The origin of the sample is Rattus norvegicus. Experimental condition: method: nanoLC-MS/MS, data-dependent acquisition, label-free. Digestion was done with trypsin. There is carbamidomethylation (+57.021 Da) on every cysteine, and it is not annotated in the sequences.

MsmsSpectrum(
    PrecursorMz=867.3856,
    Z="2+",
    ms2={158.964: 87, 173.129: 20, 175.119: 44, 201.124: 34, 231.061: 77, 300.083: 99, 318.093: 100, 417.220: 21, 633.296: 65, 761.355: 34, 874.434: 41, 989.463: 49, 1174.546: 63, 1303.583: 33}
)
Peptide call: DDSLEGQDLQSENQR
Assignment confidence: very strong
Formula: C67H108N22O32 | Precursor error: +3.8 ppm | Source protein: Lipoprotein(a) like 2, pseudogene (Lpal2, D3ZVB6) | Protein positions: 90-104 | Taxon: Rattus norvegicus | Precursor neutral mass: 1732.757 Da
Annotated peaks: 175.12 is y1, 417.22 is y3, 633.30 is y5, 761.36 is y6, 874.43 is y7, 989.46 is y8, 1174.55 is y10, 1303.58 is y11, 231.06 is b2, 318.09 is b3, 300.08 is b3-H2O, 173.13 is internal SL-CO, 201.12 is internal SL